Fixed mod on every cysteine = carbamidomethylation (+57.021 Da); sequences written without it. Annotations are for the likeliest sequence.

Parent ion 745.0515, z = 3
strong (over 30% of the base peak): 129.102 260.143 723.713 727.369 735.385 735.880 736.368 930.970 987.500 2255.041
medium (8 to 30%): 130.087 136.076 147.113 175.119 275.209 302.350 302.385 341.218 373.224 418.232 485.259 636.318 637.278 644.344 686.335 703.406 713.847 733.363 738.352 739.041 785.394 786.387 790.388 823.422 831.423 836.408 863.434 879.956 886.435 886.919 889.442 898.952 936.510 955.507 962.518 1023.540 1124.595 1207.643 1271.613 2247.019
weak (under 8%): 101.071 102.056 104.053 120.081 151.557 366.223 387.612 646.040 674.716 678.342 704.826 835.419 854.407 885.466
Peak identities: 147.113 y1; 275.209 y2; 823.422 y6; 936.510 y7; 1023.540 y8; 1124.595 y9; 1271.613 y10; 636.318 y10²⁺; 831.423 y13²⁺; 930.970 y15²⁺; 987.500 y16²⁺; 260.143 b2; 373.224 b3; 863.434 b7; 962.518 b8; 129.102 y1-H2O; 130.087 y1-NH3; 678.342 y5-NH3; 886.435 y14-H2O²⁺; 886.919 y14-NH3²⁺; 955.507 y16-CH4SO²⁺; 889.442 b15-H2O²⁺; 723.713 precursor-CH4SO³⁺; 739.041 precursor-H2O³⁺; 101.071 imm. Q; 102.056 imm. E; 104.053 imm. M; 136.076 imm. Y
Suggested sequence: MKLAQQYVM(ox)TSLQQEYKK (confidence 0.98)
Mods: oxidation on M9
Chemical formula: C98H161N25O30S2
Theoretical neutral mass: 2232.1283 Da
Source protein: Focal adhesion kinase 1 (PTK2, Q05397)
Species: Homo sapiens
Stretches of unproven order: M1-K2, A4-Q5, Q6-Y7, Q13-Y16

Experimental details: Sample origin: Homo sapiens. Conditions of this sample: material: cultured breast cancer cells. Digestion of the proteins employed trypsin. Fragmentation used: HCD.